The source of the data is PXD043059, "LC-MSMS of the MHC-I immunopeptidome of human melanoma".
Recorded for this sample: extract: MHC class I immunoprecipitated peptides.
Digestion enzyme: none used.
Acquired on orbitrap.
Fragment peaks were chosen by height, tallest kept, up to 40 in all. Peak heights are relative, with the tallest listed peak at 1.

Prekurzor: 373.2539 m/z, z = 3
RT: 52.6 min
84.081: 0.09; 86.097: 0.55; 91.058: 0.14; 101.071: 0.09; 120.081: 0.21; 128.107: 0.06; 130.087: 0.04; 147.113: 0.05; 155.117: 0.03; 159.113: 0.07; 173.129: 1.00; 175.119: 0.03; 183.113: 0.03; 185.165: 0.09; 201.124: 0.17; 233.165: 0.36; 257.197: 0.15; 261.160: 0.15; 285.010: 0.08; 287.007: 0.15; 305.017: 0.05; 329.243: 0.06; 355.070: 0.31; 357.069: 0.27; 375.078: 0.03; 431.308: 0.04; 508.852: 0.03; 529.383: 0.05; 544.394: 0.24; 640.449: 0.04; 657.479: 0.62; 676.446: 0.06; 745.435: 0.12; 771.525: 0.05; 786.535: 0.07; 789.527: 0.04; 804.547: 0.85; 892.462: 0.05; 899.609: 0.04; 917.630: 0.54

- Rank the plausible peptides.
  TVIFILRKK [0.99]

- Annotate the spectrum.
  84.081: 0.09 imm K-NH3; 86.097: 0.55 imm L/I; 91.058: 0.14 ?; 101.071: 0.09 ?; 120.081: 0.21 imm F; 128.107: 0.06 ?; 130.087: 0.04 y1-NH3+; 147.113: 0.05 y1+; 155.117: 0.03 ?; 159.113: 0.07 ?; 173.129: 1.00 a2+; 175.119: 0.03 ?; 183.113: 0.03 b2-H2O+; 185.165: 0.09 ?; 201.124: 0.17 b2+; 233.165: 0.36 internal IF-CO; 257.197: 0.15 y2-H2O+; 261.160: 0.15 internal IF; 285.010: 0.08 ?; 287.007: 0.15 ?; 305.017: 0.05 ?; 329.243: 0.06 y5++; 355.070: 0.31 ?; 357.069: 0.27 ?; 375.078: 0.03 ?; 431.308: 0.04 y3+; 508.852: 0.03 y8++; 529.383: 0.05 ?; 544.394: 0.24 y4+; 640.449: 0.04 y5-NH3+; 657.479: 0.62 y5+; 676.446: 0.06 ?; 745.435: 0.12 ?; 771.525: 0.05 ?; 786.535: 0.07 ?; 789.527: 0.04 ?; 804.547: 0.85 y6+; 892.462: 0.05 ?; 899.609: 0.04 ?; 917.630: 0.54 y7+

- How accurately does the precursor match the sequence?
  Since the calculated m/z is 373.2534, the error works out to +1.4 ppm.

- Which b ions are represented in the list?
  b2.

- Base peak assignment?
  It is a2+ at m/z 173.129: the first 2 residues (TV), charge 1+, minus CO.

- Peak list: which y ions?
  y1, y3, y4, y5, y6, y7 and y8.